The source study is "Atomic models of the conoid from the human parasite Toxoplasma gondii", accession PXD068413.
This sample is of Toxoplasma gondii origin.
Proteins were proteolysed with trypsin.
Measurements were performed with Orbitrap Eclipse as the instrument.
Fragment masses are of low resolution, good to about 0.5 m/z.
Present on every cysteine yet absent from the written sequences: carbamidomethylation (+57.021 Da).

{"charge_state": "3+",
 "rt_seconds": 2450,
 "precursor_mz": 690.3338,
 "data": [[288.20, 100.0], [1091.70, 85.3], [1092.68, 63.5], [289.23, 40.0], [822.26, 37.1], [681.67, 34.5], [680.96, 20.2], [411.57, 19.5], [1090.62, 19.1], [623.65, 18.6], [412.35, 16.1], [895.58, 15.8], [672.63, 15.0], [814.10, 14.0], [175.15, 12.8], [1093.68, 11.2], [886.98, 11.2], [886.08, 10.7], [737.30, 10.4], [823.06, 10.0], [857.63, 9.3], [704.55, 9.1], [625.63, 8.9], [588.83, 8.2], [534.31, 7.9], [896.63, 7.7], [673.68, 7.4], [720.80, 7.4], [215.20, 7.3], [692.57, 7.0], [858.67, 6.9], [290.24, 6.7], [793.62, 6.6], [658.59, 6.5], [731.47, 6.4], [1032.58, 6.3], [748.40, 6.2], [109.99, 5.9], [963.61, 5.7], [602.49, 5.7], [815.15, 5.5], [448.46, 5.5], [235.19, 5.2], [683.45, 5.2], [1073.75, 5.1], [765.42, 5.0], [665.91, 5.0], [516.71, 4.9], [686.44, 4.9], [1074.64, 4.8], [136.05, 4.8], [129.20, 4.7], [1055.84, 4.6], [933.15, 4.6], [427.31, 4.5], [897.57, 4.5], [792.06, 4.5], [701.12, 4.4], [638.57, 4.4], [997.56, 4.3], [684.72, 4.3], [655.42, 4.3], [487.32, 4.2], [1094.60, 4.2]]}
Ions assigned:
| m/z | ion |
|---|---|
| 175.15 | y1 |
| 895.58 | y9 |
| 448.46 | y9++ |
| 1032.58 | y10 |
| 683.45 | y13++ |
| 793.62 | y15++ |
| 822.26 | y16++ |
| 857.63 | y17++ |
| 886.08 | y18++ |
| 623.65 | y19+++ |
| 427.31 | b6 |
| 704.55 | b9 |
| 686.44 | b9-H2O |
| 136.05 | immonium Y |
| 896.63 | y9 M+1 |
Best hit: SGGPGAGGYYGLHPTGSPSPPR [probable, 90%]
Mods: none | Molecular formula: C91H133N27O29 | Precursor error: +1.6 ppm | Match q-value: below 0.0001 | Taxon: Toxoplasma gondii | Measured neutral mass: 2067.980 Da